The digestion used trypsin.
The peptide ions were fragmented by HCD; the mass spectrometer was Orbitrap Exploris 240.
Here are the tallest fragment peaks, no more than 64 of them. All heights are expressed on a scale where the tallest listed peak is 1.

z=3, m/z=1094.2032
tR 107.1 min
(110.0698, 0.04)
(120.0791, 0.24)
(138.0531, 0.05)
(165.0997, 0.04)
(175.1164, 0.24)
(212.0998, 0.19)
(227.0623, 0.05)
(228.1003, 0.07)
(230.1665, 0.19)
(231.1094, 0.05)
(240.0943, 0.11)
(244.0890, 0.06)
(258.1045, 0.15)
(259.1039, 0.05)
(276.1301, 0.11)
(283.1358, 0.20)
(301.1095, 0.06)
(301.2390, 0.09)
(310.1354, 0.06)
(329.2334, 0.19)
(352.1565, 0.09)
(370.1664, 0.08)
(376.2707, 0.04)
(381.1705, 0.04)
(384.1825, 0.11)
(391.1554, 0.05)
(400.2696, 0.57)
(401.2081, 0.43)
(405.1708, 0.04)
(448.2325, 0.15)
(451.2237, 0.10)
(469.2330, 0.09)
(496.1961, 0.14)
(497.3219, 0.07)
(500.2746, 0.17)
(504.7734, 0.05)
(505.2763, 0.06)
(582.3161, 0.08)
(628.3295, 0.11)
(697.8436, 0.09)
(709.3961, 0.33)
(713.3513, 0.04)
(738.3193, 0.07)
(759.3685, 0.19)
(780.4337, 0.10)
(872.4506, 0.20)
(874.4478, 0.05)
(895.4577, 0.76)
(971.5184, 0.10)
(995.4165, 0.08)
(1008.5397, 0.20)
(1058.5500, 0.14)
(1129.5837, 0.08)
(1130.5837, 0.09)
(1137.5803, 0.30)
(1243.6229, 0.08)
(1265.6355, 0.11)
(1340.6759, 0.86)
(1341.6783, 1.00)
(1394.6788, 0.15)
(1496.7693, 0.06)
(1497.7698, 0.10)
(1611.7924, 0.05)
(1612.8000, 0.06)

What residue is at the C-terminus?
R, arginine.

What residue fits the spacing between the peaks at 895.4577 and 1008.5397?
The gap amounts to 113.0820; the matching residue is leucine or isoleucine (L/I) at residue mass 113.0841.

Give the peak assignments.
y1 +R	175.12
y3 +PE	401.21
y4 +V	500.27
y5 +Q	628.33
y6 +M	759.37
y7 +I	872.45
y8 +V	971.52
y9 +S	1058.55
y10 +A	1129.58
y11 +N	1243.62
y12 +P	1340.68
y14 +GV	1496.77
y15 +D	1611.79
b1 +(tmt)-V	329.23
b2 +A	400.27
b3 +P	497.32
b5 +PN(deam)	709.40
b6 +A	780.43
b7 +D	895.46
b8 +L	1008.54
b9 +E	1137.58
b10 +Q	1265.64
b11 +E	1394.68
y3-NH3	384.18
a1	301.24
int PN	212.10
int EQ-H2O	240.09
int QD	244.09
int EQ	258.10
int FQ	276.13
int PNA	283.14
int QDG	301.11
int PPN(deam)	310.14
int PNAS	370.17
int APPN(deam)	381.17
int FQD	391.16
int QEF	405.17
int PNASV	469.23
int PPN(deam)AD	496.20
int PNASVI	582.32
immonium F	120.08
intact tag	230.17
y10 13C	1130.58
y12 13C	1341.68
y14 13C	1497.77
y15 13C	1612.80

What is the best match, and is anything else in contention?
(tmt)-VAPPN(deam)ADLEQEFQDGVPNASVIMQVPER (confident, 98%)

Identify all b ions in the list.
b1, b2, b3, b5, b6, b7, b8, b9, b10 and b11.

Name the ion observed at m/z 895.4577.
Ion: b7. m/z: 895.4577. Corresponds to the first 7 residues (VAPPNAD), charge 1+.

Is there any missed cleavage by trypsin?
None present.

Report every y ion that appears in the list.
y1, y3, y4, y5, y6, y7, y8, y9, y10, y11, y12, y14 and y15.